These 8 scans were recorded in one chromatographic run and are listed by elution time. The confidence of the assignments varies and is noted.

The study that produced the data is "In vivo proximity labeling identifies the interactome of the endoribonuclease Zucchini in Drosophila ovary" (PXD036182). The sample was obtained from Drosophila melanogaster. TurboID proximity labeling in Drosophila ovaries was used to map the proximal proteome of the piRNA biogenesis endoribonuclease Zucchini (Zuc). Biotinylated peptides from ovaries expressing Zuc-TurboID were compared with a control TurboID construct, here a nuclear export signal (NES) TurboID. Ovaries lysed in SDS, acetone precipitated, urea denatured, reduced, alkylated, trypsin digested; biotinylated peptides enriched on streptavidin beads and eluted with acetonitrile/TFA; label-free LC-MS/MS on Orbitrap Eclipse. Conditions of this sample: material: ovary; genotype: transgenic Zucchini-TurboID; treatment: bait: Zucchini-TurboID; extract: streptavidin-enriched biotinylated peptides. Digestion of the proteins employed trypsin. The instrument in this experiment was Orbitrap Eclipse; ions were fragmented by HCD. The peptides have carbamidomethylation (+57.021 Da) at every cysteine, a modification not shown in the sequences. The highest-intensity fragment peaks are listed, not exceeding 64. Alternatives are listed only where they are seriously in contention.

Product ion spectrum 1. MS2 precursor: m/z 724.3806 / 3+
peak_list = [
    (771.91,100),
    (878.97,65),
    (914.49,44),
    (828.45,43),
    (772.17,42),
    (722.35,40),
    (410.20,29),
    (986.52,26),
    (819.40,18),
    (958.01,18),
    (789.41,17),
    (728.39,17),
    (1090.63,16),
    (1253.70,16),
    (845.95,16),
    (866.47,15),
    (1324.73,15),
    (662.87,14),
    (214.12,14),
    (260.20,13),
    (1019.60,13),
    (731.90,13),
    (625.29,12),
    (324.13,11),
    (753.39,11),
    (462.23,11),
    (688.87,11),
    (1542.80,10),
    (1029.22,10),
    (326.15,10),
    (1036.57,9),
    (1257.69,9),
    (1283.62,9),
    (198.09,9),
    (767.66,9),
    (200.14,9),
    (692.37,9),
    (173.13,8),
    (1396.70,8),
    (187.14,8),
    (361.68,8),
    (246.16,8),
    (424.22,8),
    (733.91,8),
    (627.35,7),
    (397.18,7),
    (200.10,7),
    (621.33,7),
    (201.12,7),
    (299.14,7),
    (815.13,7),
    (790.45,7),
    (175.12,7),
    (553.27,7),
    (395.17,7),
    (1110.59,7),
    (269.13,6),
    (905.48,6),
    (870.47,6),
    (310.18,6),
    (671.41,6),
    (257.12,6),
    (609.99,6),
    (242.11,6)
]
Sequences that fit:
#1 AGAGSATLSMAYAGARFAGSLLK | 99%
Protein match: Malate dehydrogenase, mitochondrial (Mdh2, Q9VEB1)
Precursor neutral mass: 2170.120 Da
Peak labels: 173.13 -> int. LS-CO, 187.14 -> y3(2+), 200.10 -> b3, 201.12 -> int. LS, 257.12 -> b4, 260.20 -> y2, 326.15 -> b5-H2O, 397.18 -> b6-H2O, 627.35 -> y12(2+), 662.87 -> y13(2+), 728.39 -> y14(2+), 771.91 -> y15(2+), 819.40 -> b18-NH3(2+), 828.45 -> y16(2+), 870.47 -> y17-NH3(2+), 878.97 -> y17(2+), 905.48 -> y18-H2O(2+), 914.49 -> y18(2+), 958.01 -> y19(2+), 986.52 -> y20(2+), 1019.60 -> y10, 1090.63 -> y11, 1253.70 -> y12, 1324.73 -> y13, 1542.80 -> y15

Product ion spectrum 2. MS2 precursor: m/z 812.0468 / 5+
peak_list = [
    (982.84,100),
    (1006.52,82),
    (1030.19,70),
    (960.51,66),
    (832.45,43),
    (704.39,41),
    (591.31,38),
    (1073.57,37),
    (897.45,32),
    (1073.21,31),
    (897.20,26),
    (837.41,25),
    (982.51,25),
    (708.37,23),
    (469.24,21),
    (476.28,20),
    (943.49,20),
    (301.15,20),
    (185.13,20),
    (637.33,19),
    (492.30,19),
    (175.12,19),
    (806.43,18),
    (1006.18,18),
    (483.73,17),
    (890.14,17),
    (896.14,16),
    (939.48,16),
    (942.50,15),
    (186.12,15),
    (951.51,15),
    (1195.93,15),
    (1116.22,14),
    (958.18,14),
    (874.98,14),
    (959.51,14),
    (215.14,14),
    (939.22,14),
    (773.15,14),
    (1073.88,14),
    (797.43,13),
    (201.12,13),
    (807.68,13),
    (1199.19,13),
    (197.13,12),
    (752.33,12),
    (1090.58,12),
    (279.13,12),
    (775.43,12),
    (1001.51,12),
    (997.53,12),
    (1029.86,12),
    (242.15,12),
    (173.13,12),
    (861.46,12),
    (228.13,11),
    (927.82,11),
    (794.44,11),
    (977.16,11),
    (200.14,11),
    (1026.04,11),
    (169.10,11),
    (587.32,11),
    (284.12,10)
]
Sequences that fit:
#1 AIIPCVRGRDVIAQAQSGTGKTATFSIAILQQIDTSIR | 90%
Precursor neutral mass: 4055.198 Da
Peak labels: 175.12 -> y1, 185.13 -> b2, 476.28 -> y4, 591.31 -> y5, 704.39 -> y6, 775.43 -> b14(2+), 794.44 -> y14-NH3(2+), 832.45 -> y7, 874.98 -> b16(2+), 896.14 -> b26(3+), 942.50 -> y8-H2O, 943.49 -> y8-NH3, 960.51 -> y8, 997.53 -> b19(2+), 1026.04 -> b20(2+)

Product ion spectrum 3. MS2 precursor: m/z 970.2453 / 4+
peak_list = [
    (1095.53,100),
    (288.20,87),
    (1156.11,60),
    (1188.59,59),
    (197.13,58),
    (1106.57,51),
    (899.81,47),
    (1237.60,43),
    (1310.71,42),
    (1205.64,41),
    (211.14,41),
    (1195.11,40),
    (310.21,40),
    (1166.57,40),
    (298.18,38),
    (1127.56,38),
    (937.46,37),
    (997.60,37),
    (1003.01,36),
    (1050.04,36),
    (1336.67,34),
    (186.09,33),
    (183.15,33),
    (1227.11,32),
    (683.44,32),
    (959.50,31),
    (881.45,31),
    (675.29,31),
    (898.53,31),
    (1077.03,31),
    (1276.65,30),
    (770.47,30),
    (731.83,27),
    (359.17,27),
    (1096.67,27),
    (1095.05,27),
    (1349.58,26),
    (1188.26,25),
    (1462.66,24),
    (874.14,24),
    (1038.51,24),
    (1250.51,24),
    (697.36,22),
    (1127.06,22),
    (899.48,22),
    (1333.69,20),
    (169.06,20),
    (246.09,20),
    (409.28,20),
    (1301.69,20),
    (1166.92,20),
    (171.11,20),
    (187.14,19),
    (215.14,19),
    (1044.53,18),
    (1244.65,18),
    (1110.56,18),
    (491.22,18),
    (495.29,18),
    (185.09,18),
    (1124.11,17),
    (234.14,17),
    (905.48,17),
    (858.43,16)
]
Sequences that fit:
#1 LTTPTYGDLNHLVSLTM[+15.9949]SGVTTCLRFPGQLNADLR | 90%
Precursor neutral mass: 3876.952 Da
Peak labels: 187.14 -> a2, 197.13 -> b2-H2O, 215.14 -> b2, 288.20 -> y2, 298.18 -> b3-H2O, 881.45 -> y15(2+), 937.46 -> b17(2+), 959.50 -> y17(2+), 1003.01 -> y18(2+), 1095.05 -> y20-CH4SO(2+), 1127.06 -> y20(2+), 1127.56 -> y20(2+) iso1, 1188.26 -> y32(3+), 1188.59 -> y32(3+) iso1, 1195.11 -> y22-CH4SO(2+), 1227.11 -> y22(2+), 1244.65 -> y23-CH4SO(2+), 1276.65 -> y23(2+)
Further peaks fit a co-eluting peptide: NMITGTSQADCAVLIVAAGTGEFEAGISK, charge 3, m/z 971.14; its peaks: 234.14 -> y2, 246.09 -> b2, 359.17 -> b3, 1038.51 -> y10, 1095.53 -> y11, 1166.57 -> y12, 1237.60 -> y13, 1250.51 -> b12, 1336.67 -> y14, 1349.58 -> b13, 1462.66 -> b14

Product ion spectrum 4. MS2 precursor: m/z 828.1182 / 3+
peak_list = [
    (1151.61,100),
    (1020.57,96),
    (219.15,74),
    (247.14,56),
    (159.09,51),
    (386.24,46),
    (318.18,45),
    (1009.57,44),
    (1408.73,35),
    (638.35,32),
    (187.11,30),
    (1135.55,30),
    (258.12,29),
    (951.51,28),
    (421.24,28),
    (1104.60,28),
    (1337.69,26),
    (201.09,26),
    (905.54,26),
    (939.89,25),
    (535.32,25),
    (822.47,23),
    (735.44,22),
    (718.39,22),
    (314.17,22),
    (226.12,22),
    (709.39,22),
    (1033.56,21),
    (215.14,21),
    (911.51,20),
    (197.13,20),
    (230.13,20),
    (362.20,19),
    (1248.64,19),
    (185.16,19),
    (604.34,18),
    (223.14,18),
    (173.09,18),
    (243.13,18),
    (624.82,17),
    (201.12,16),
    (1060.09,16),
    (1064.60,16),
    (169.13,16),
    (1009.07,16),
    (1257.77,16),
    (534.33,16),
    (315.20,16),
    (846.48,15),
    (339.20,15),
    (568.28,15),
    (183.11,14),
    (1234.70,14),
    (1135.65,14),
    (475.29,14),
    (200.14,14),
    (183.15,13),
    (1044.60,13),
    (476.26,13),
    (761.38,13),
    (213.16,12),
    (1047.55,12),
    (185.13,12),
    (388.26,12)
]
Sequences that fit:
#1 LPHTNVMVENIVAIELAYINTK | 90%
Protein match: dynamin GTPase (Drp1, Q8IHG0)
Precursor neutral mass: 2481.333 Da
Peak labels: 173.09 -> y3-NH3(2+), 183.15 -> a2, 362.20 -> y3, 475.29 -> y4, 476.26 -> y8(2+), 568.28 -> b10(2+), 624.82 -> b11(2+), 638.35 -> y5, 709.39 -> y6, 822.47 -> y7, 951.51 -> y8, 1064.60 -> y9, 1135.55 -> b10, 1234.70 -> y11, 1248.64 -> b11
Further peaks fit a co-eluting peptide: STSVAQLLHATIVLDTINFAPAAK, charge 3, m/z 827.80; its peaks: 386.24 -> y4, 604.34 -> y6, 718.39 -> y7, 1047.55 -> y10

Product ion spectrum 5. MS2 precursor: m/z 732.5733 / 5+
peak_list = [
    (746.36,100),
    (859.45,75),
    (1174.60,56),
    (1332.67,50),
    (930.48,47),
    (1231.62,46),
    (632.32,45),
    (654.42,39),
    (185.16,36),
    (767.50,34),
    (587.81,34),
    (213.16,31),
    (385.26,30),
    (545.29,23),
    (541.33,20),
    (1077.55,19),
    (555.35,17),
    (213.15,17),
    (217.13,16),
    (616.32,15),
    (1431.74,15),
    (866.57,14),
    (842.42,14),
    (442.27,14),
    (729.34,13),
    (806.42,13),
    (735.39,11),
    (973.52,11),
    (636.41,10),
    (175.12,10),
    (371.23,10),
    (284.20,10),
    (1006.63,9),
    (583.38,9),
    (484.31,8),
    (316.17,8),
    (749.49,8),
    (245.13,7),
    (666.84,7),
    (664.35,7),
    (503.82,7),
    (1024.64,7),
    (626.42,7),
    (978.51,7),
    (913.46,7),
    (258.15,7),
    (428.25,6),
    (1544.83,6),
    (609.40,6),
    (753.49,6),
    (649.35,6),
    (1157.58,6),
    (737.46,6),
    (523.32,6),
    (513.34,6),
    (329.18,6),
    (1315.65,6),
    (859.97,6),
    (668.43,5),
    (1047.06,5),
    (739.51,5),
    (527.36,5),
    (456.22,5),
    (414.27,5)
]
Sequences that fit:
#1 EIVRDIKEKLCYVALDFEQEMATAAASTSLEK | 60%
Precursor neutral mass: 3657.830 Da
Peak labels: 258.15 -> y2-H2O, 371.23 -> y3-H2O, 649.35 -> b16(3+), 664.35 -> y6, 735.39 -> y7, 806.42 -> y8, 859.45 -> y9-H2O, 973.52 -> b16(2+), 978.51 -> y10, 1047.06 -> b17(2+), 1231.62 -> b20-NH3(2+)
Further peaks fit a co-eluting peptide: VLASGLLLVTGPFALNSCPLR, charge 3, m/z 733.42; its peaks: 175.12 -> y1, 213.16 -> b2, 284.20 -> b3, 385.26 -> y3, 428.25 -> b5, 541.33 -> b6, 545.29 -> y4, 632.32 -> y5, 654.42 -> b7, 746.36 -> y6, 767.50 -> b8, 866.57 -> b9, 930.48 -> y8, 1024.64 -> b11, 1077.55 -> y9, 1174.60 -> y10, 1332.67 -> y12, 1431.74 -> y13, 1544.83 -> y14

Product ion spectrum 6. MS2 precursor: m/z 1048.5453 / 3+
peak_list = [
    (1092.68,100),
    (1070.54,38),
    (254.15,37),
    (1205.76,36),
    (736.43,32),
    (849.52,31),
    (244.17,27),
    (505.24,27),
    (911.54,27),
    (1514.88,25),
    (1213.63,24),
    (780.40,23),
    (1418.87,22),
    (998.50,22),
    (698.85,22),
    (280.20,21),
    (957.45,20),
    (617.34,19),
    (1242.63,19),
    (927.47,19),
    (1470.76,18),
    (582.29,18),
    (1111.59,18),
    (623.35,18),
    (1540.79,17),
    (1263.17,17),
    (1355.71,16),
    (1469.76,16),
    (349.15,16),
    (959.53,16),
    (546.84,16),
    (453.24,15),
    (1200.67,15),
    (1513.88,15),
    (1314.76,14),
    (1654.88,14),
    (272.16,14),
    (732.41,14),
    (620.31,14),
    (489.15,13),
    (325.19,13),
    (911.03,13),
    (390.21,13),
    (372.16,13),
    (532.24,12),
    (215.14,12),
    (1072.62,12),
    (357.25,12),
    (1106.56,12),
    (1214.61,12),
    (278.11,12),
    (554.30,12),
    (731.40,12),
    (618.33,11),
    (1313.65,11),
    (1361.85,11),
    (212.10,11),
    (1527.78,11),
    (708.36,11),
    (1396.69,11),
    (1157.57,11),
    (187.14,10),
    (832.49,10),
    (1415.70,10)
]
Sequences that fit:
#1 ASLYNAVTLAETQQLANLMLAFYKNNKN | 90%
Protein match: Phosphoserine aminotransferase (Psat, Q9VAN0)
Precursor neutral mass: 3142.614 Da
Peak labels: 244.17 -> a3, 254.15 -> b3-H2O, 272.16 -> b3, 349.15 -> int. YNA, 532.24 -> b5-NH3, 617.34 -> y5, 620.31 -> b6, 780.40 -> y6, 927.47 -> y7, 998.50 -> y8, 1070.54 -> y18(2+), 1111.59 -> y9, 1242.63 -> y10, 1355.71 -> y11, 1469.76 -> y12, 1470.76 -> y12 iso1, 1527.78 -> y27-H2O(2+), 1540.79 -> y13

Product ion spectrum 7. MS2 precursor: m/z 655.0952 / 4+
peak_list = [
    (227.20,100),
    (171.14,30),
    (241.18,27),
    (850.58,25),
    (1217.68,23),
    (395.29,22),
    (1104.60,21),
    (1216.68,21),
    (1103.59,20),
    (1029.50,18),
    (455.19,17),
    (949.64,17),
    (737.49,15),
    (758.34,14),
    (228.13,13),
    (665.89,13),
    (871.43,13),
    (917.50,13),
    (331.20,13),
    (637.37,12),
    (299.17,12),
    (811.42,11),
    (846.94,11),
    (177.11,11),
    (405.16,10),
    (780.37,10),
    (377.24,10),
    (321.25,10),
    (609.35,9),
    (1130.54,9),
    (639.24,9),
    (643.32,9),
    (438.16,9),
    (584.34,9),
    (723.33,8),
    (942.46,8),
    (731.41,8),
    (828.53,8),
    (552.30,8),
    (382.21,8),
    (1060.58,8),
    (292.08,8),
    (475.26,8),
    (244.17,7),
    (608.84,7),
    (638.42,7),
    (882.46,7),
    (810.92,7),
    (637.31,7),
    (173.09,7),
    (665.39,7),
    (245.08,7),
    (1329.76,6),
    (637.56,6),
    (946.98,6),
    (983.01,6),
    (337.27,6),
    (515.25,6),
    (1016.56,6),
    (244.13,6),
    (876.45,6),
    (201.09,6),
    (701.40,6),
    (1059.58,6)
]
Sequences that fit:
#1 INALTAAAEAACMILSVDETIKSPK | 90%
Protein match: T-complex protein 1 subunit eta (CCT7, Q9VHL2)
Precursor neutral mass: 2616.352 Da
Peak labels: 228.13 -> b2, 244.13 -> int. TAA, 244.17 -> y2, 299.17 -> b3, 331.20 -> y3, 405.16 -> int. CMI, 552.30 -> y10(2+), 584.34 -> b6, 608.84 -> y11(2+), 609.35 -> y11(2+) iso1, 637.37 -> b7-H2O, 665.39 -> y12(2+), 810.92 -> y14(2+), 811.42 -> y14(2+) iso1, 917.50 -> y8, 1016.56 -> y9, 1103.59 -> y10, 1104.60 -> y10 iso1, 1216.68 -> y11, 1217.68 -> y11 iso1, 1329.76 -> y12

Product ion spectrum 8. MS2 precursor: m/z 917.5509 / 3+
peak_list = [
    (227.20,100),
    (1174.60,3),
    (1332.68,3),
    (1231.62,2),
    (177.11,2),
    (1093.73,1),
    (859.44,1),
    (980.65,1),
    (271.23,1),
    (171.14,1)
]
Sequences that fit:
#1 VVLLKVLASGLLLVTGPFALNSCPLR | 60%
Precursor neutral mass: 2749.631 Da
Peak labels: 859.44 -> y7, 980.65 -> b10, 1093.73 -> b11, 1174.60 -> y10, 1231.62 -> y11, 1332.68 -> y12